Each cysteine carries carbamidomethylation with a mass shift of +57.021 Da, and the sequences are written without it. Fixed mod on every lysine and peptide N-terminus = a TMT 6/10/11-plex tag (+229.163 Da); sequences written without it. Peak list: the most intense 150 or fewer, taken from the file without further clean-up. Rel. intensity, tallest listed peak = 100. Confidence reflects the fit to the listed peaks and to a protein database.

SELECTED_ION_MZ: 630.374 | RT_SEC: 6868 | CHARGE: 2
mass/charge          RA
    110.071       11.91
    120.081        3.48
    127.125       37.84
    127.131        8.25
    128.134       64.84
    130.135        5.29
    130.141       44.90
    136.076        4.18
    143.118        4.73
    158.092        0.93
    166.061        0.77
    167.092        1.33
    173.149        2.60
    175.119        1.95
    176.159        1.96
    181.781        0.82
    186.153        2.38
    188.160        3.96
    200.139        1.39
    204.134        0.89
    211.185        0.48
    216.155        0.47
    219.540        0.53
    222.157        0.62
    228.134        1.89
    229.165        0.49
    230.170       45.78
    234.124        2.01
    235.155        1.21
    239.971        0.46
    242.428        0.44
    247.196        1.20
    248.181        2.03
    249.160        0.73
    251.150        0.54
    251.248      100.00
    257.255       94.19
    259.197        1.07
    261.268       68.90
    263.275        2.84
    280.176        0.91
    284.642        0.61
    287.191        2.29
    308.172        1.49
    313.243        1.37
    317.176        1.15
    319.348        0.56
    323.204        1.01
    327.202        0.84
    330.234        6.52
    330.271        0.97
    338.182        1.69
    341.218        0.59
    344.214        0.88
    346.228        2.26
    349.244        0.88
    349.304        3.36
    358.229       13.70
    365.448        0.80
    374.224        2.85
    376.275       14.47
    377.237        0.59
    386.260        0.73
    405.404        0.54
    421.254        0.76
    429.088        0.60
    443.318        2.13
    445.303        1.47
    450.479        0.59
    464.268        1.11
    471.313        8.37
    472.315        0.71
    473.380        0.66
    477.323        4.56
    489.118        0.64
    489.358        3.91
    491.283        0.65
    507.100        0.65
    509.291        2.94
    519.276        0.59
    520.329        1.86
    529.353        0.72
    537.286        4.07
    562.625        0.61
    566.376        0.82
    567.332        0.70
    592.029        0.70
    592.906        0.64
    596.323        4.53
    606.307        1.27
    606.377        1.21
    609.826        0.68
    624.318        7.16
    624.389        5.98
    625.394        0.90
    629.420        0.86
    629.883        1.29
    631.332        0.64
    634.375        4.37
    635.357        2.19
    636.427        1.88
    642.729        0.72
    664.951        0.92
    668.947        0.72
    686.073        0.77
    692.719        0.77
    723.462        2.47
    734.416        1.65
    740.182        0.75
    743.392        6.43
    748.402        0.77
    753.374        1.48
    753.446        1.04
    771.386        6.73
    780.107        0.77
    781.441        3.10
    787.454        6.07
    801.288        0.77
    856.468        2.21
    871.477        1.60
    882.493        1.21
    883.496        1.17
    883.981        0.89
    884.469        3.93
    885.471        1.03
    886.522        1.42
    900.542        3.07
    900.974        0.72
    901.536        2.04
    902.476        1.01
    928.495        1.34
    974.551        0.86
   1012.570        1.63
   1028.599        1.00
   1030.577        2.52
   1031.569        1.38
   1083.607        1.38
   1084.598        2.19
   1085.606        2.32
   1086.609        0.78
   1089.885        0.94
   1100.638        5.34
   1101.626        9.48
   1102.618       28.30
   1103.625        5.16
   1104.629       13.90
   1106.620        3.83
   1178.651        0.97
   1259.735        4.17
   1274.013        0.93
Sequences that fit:
  GSYSFLK - 90%
Modified residues: only the fixed ones | Elemental formula: C54[13C]8H96N10[15N]2O15 | Calculated monoisotopic mass: 1258.7327 Da | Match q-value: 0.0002 | Protein match: Spermine oxidase (MGAL_10B054901, A0A8B6E0P0) | Species: Mytilus galloprovincialis | Precursor neutral mass: 1258.733 Da
Marked peaks: 120.081 is imm. F, 127.125 is tag reporter, 127.131 is tag reporter, 128.134 is tag reporter, 130.135 is tag reporter, 130.141 is tag reporter, 136.076 is imm. Y, 230.170 is tag ion, 259.197 is a1, 287.191 is b1, 346.228 is a2, 374.224 is b2, 376.275 is y1, 489.358 is y2, 509.291 is a3, 519.276 is b3-18, 537.286 is b3, 596.323 is a4, 606.307 is b4-18, 624.318 is b4, 636.427 is y3, 723.462 is y4, 743.392 is a5, 753.374 is b5-18, 771.386 is b5, 884.469 is b6, 885.471 is b6 13C, 886.522 is y5, 1259.735 is precursor

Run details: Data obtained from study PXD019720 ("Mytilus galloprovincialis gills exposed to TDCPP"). Sample from Mytilus galloprovincialis. Experimental condition: run type: fraction series; material: gills; mixed conditions: control, solvent control (acetone) and TDCPP 10 µg/L at 7 and 28 days; extract: high pH reversed-phase peptide fraction; fraction: fraction 7. Proteolytic enzyme: trypsin. Instrument of acquisition: LTQ Orbitrap Elite.